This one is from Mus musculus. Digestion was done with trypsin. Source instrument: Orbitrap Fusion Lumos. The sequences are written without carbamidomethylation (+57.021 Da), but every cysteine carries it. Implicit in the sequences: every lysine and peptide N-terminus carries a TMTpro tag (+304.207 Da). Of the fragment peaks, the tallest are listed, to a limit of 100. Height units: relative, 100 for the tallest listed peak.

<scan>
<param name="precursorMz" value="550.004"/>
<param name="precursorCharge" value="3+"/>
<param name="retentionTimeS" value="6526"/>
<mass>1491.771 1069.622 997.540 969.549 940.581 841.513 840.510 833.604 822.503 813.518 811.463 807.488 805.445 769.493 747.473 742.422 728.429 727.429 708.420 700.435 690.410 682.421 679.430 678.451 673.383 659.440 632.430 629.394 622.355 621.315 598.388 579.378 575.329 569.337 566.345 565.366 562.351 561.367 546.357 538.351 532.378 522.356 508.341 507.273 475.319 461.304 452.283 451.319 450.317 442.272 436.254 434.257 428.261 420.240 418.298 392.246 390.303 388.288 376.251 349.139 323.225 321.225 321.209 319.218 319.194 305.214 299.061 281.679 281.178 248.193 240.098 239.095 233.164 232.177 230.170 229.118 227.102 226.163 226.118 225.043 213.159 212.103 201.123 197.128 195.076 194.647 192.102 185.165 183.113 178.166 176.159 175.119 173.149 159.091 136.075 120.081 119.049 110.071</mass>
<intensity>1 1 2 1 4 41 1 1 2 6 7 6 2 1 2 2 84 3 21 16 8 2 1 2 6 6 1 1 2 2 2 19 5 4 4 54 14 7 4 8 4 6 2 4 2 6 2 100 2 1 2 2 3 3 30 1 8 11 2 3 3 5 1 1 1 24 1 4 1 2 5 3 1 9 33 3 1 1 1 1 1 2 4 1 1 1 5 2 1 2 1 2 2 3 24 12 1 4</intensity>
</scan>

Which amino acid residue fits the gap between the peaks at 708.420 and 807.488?
Measured gap 99.068 versus residue mass 99.068: a match to valine (V).

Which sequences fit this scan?
IFYLVEQK (confidence 99%)

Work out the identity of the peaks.
120.081: immonium F
136.075: immonium Y
185.165: internal LV-CO
201.123: internal VE-CO
213.159: internal LV
226.163: y1++
229.118: internal VE
281.679: y2-NH3++
305.214: whole tag
390.303: a1
418.298: b1
451.319: y1
561.367: y2-H2O
562.351: y2-NH3
565.366: b2
579.378: y2
690.410: y3-H2O
700.435: a3
708.420: y3
728.429: b3
807.488: y4
813.518: a4
841.513: b4
940.581: b5
1069.622: b6